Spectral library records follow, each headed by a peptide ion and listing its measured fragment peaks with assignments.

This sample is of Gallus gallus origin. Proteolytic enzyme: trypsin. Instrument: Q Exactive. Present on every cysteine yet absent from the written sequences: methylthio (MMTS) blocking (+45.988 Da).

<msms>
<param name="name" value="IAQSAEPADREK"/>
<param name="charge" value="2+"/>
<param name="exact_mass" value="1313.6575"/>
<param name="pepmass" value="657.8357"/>
<peaks>
<pt mz="101.071" intensity="3298" annotation="immonium Q"/>
<pt mz="102.071" intensity="738"/>
<pt mz="110.072" intensity="986"/>
<pt mz="129.102" intensity="1778" annotation="y1-H2O"/>
<pt mz="134.033" intensity="1076"/>
<pt mz="138.055" intensity="793"/>
<pt mz="147.113" intensity="1056" annotation="y1"/>
<pt mz="157.134" intensity="1577" annotation="a2"/>
<pt mz="175.119" intensity="1367"/>
<pt mz="185.129" intensity="1319" annotation="b2"/>
<pt mz="200.102" intensity="1075" annotation="internal-AQ"/>
<pt mz="216.092" intensity="835"/>
<pt mz="244.150" intensity="1300"/>
<pt mz="269.123" intensity="649" annotation="internal-AQS-H2O"/>
<pt mz="287.133" intensity="780" annotation="internal-AQS"/>
<pt mz="310.020" intensity="1878"/>
<pt mz="313.187" intensity="1240" annotation="b3"/>
<pt mz="328.031" intensity="873"/>
<pt mz="358.189" intensity="671" annotation="y6++"/>
<pt mz="424.051" intensity="1237"/>
<pt mz="432.258" intensity="1088" annotation="y3"/>
<pt mz="522.028" intensity="2018"/>
<pt mz="556.767" intensity="3452" annotation="y10-H2O++"/>
<pt mz="562.345" intensity="868"/>
<pt mz="565.773" intensity="1301" annotation="y10++"/>
<pt mz="587.279" intensity="682"/>
<pt mz="601.288" intensity="2099" annotation="y11++"/>
<pt mz="607.288" intensity="1124"/>
<pt mz="608.348" intensity="4636"/>
<pt mz="609.779" intensity="2556"/>
<pt mz="618.306" intensity="1068"/>
<pt mz="649.349" intensity="2472"/>
<pt mz="715.374" intensity="9999" annotation="y6"/>
<pt mz="844.418" intensity="2727" annotation="y7"/>
<pt mz="915.451" intensity="2966" annotation="y8"/>
<pt mz="984.467" intensity="734" annotation="y9-H2O"/>
<pt mz="1002.483" intensity="6078" annotation="y9"/>
<pt mz="1113.517" intensity="622" annotation="y10-NH3"/>
<pt mz="1130.536" intensity="1216" annotation="y10"/>
<pt mz="1201.570" intensity="763" annotation="y11"/>
</peaks>
</msms>
Match probability: 99%

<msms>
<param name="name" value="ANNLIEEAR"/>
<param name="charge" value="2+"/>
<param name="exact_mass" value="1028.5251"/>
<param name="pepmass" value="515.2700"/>
<peaks>
<pt mz="110.074" intensity="3750"/>
<pt mz="115.087" intensity="2076"/>
<pt mz="120.082" intensity="835"/>
<pt mz="129.101" intensity="2839"/>
<pt mz="130.078" intensity="1859"/>
<pt mz="136.077" intensity="1282"/>
<pt mz="141.069" intensity="1665"/>
<pt mz="143.089" intensity="929"/>
<pt mz="147.114" intensity="2441"/>
<pt mz="158.097" intensity="1936"/>
<pt mz="159.092" intensity="1223"/>
<pt mz="169.064" intensity="2052"/>
<pt mz="175.122" intensity="3938"/>
<pt mz="186.090" intensity="5624" annotation="b2"/>
<pt mz="200.143" intensity="2304"/>
<pt mz="218.149" intensity="2264"/>
<pt mz="227.164" intensity="2817"/>
<pt mz="229.109" intensity="1389"/>
<pt mz="234.145" intensity="985"/>
<pt mz="246.156" intensity="3547" annotation="y2"/>
<pt mz="283.104" intensity="1545" annotation="b3-NH3"/>
<pt mz="289.185" intensity="3344"/>
<pt mz="298.206" intensity="3239"/>
<pt mz="300.129" intensity="3427" annotation="b3"/>
<pt mz="341.235" intensity="849"/>
<pt mz="351.166" intensity="1885"/>
<pt mz="368.199" intensity="1117"/>
<pt mz="375.198" intensity="1887" annotation="y3"/>
<pt mz="464.253" intensity="1220"/>
<pt mz="486.229" intensity="1191" annotation="y4-H2O"/>
<pt mz="504.241" intensity="7367" annotation="y4"/>
<pt mz="617.326" intensity="9999" annotation="y5"/>
<pt mz="662.309" intensity="842"/>
<pt mz="713.432" intensity="769"/>
<pt mz="730.410" intensity="3608" annotation="y6"/>
<pt mz="733.345" intensity="1231"/>
<pt mz="827.430" intensity="1155" annotation="y7-NH3"/>
<pt mz="844.451" intensity="4265" annotation="y7"/>
<pt mz="894.467" intensity="950"/>
<pt mz="969.464" intensity="1114"/>
</peaks>
</msms>
Match probability: 99%

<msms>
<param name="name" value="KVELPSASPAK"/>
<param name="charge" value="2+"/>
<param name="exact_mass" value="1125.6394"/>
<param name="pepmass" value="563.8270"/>
<peaks>
<pt mz="101.102" intensity="1043"/>
<pt mz="110.072" intensity="764"/>
<pt mz="120.081" intensity="1164"/>
<pt mz="129.102" intensity="9999" annotation="y1-H2O"/>
<pt mz="130.086" intensity="1852" annotation="y1-NH3"/>
<pt mz="136.076" intensity="1122"/>
<pt mz="143.114" intensity="903"/>
<pt mz="147.113" intensity="4004" annotation="y1"/>
<pt mz="169.104" intensity="536"/>
<pt mz="175.117" intensity="984"/>
<pt mz="183.148" intensity="1193"/>
<pt mz="185.098" intensity="562"/>
<pt mz="197.159" intensity="633"/>
<pt mz="200.153" intensity="566"/>
<pt mz="211.143" intensity="539" annotation="b2-NH3"/>
<pt mz="213.108" intensity="579"/>
<pt mz="228.163" intensity="724"/>
<pt mz="242.155" intensity="612"/>
<pt mz="246.160" intensity="650"/>
<pt mz="248.160" intensity="1136"/>
<pt mz="256.130" intensity="662" annotation="internal-PSA"/>
<pt mz="303.155" intensity="1204"/>
<pt mz="313.189" intensity="553"/>
<pt mz="315.201" intensity="3535" annotation="y3"/>
<pt mz="318.208" intensity="1628"/>
<pt mz="343.163" intensity="843" annotation="internal-PSAS"/>
<pt mz="357.212" intensity="519" annotation="b3"/>
<pt mz="388.246" intensity="664"/>
<pt mz="395.227" intensity="959"/>
<pt mz="402.234" intensity="892" annotation="y4"/>
<pt mz="442.302" intensity="701" annotation="a4"/>
<pt mz="470.298" intensity="712" annotation="b4"/>
<pt mz="555.317" intensity="518" annotation="precursor-NH3++"/>
<pt mz="657.357" intensity="5322" annotation="y7"/>
<pt mz="770.441" intensity="1335" annotation="y8"/>
<pt mz="812.448" intensity="673" annotation="b8"/>
<pt mz="879.437" intensity="645"/>
<pt mz="899.483" intensity="3059" annotation="y9"/>
<pt mz="995.497" intensity="572"/>
<pt mz="998.552" intensity="1615" annotation="y10"/>
</peaks>
</msms>
Match probability: 99%

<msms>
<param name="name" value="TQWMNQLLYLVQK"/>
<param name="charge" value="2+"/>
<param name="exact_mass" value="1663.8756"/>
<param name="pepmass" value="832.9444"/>
<peaks>
<pt mz="101.071" intensity="3762" annotation="immonium Q"/>
<pt mz="110.072" intensity="2379"/>
<pt mz="119.082" intensity="5414"/>
<pt mz="120.081" intensity="3862"/>
<pt mz="129.096" intensity="3562"/>
<pt mz="130.073" intensity="1517"/>
<pt mz="136.076" intensity="3967" annotation="immonium Y"/>
<pt mz="147.113" intensity="3093" annotation="y1"/>
<pt mz="157.108" intensity="1371"/>
<pt mz="159.091" intensity="8998" annotation="immonium W"/>
<pt mz="169.116" intensity="1664"/>
<pt mz="175.119" intensity="2248"/>
<pt mz="183.133" intensity="1144"/>
<pt mz="185.128" intensity="2131"/>
<pt mz="187.106" intensity="1710"/>
<pt mz="195.079" intensity="2308"/>
<pt mz="197.130" intensity="1937"/>
<pt mz="201.115" intensity="3081"/>
<pt mz="214.145" intensity="3203"/>
<pt mz="228.133" intensity="1990"/>
<pt mz="230.114" intensity="9999" annotation="b2"/>
<pt mz="242.147" intensity="2575"/>
<pt mz="258.138" intensity="2634"/>
<pt mz="272.139" intensity="1590"/>
<pt mz="275.172" intensity="1783" annotation="y2"/>
<pt mz="277.154" intensity="1040"/>
<pt mz="341.221" intensity="1792" annotation="internal-LVQ"/>
<pt mz="355.211" intensity="1568"/>
<pt mz="374.219" intensity="2339"/>
<pt mz="390.238" intensity="1178" annotation="internal-LLY"/>
<pt mz="416.194" intensity="2785" annotation="b3"/>
<pt mz="487.330" intensity="2374" annotation="y4"/>
<pt mz="502.236" intensity="1235"/>
<pt mz="650.394" intensity="2314" annotation="y5"/>
<pt mz="763.467" intensity="1747" annotation="y6"/>
<pt mz="766.454" intensity="1383"/>
<pt mz="1117.618" intensity="2990"/>
<pt mz="1249.675" intensity="2003" annotation="y10"/>
<pt mz="1326.684" intensity="1562"/>
<pt mz="1435.754" intensity="1899" annotation="y11"/>
</peaks>
</msms>
Match probability: 99%

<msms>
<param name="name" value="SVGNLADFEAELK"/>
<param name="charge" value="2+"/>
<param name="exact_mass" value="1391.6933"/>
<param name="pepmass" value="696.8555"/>
<peaks>
<pt mz="102.055" intensity="944" annotation="immonium E"/>
<pt mz="110.071" intensity="894"/>
<pt mz="120.081" intensity="1348" annotation="immonium F"/>
<pt mz="129.098" intensity="1709"/>
<pt mz="130.082" intensity="878"/>
<pt mz="136.076" intensity="1712"/>
<pt mz="147.112" intensity="1532" annotation="y1"/>
<pt mz="155.078" intensity="1102"/>
<pt mz="157.116" intensity="1085"/>
<pt mz="159.112" intensity="9999" annotation="a2"/>
<pt mz="173.093" intensity="3032"/>
<pt mz="175.119" intensity="977"/>
<pt mz="183.091" intensity="1272"/>
<pt mz="185.133" intensity="1057"/>
<pt mz="187.114" intensity="3859"/>
<pt mz="201.094" intensity="2431"/>
<pt mz="240.128" intensity="790"/>
<pt mz="244.117" intensity="1102"/>
<pt mz="249.141" intensity="736"/>
<pt mz="260.196" intensity="1196" annotation="y2"/>
<pt mz="285.148" intensity="889"/>
<pt mz="309.124" intensity="687"/>
<pt mz="313.143" intensity="1014"/>
<pt mz="355.128" intensity="1237"/>
<pt mz="358.177" intensity="742" annotation="b4"/>
<pt mz="421.250" intensity="865"/>
<pt mz="460.275" intensity="1077" annotation="y4"/>
<pt mz="589.319" intensity="686" annotation="y5"/>
<pt mz="591.317" intensity="839"/>
<pt mz="607.319" intensity="701"/>
<pt mz="720.371" intensity="1134"/>
<pt mz="736.388" intensity="1330" annotation="y6"/>
<pt mz="770.383" intensity="977"/>
<pt mz="833.454" intensity="1465"/>
<pt mz="851.416" intensity="2058" annotation="y7"/>
<pt mz="880.415" intensity="749"/>
<pt mz="919.382" intensity="1835"/>
<pt mz="922.453" intensity="3344" annotation="y8"/>
<pt mz="1035.539" intensity="788" annotation="y9"/>
<pt mz="1206.601" intensity="2207" annotation="y11"/>
</peaks>
</msms>
Match probability: 99%